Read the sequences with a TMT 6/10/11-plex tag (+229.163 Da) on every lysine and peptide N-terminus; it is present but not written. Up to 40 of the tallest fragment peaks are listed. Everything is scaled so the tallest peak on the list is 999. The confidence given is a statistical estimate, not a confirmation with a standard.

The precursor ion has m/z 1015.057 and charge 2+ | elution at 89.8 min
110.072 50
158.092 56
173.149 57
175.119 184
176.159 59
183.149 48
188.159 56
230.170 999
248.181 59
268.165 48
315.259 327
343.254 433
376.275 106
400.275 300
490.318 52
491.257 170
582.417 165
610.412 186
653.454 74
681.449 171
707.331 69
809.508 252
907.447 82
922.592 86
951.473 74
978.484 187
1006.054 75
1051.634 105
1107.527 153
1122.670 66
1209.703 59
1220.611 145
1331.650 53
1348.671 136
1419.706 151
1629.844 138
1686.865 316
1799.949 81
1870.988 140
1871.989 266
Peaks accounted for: 175.119 y1 +R; 491.257 y4 +QTS; 707.331 y6 +SE; 907.447 y8 +SL; 978.484 y9 +A; 1107.527 y10 +E; 1220.611 y11 +I; 1348.671 y12 +Q; 1419.706 y13 +A; 1629.844 y15 +PL; 1686.865 y16 +G; 343.254 b1 +L; 400.275 b2 +G; 610.412 b4 +PL; 681.449 b5 +A; 809.508 b6 +Q; 922.592 b7 +I; 1051.634 b8 +E; 1122.670 b9 +A; 1209.703 b10 +S; 158.092 y1-NH3; 1331.650 y12-NH3; 315.259 a1; 582.417 a4; 653.454 a5; 1006.054 parent-H2O^2+; 268.165 int. GPL; 230.170 intact tag
ID: LGPLAQIEASLSEQTSR
P(correct): 99%
Mods: only the fixed ones
Formula: C84[13C]4H150N23[15N]O30
Calculated mass: 2028.1054 Da
Matched intensity: 83%
Cleavages seen: 12 of 16
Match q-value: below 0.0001
Precursor neutral mass: 2028.099 Da
Order not fixed by the main ion series: P3-L4, S12-E13, Q14-S16

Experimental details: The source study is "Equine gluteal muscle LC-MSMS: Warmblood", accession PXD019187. Derived from Equus caballus. Sample details: strain: Warmblood; material: gluteus medius muscle; mixed groups: myofibrillar myopathy and control horses in one TMT10 set; extract: RIPA buffer protein extract, tryptic peptides. Proteolytic enzyme: trypsin. Spectra from Q Exactive HF.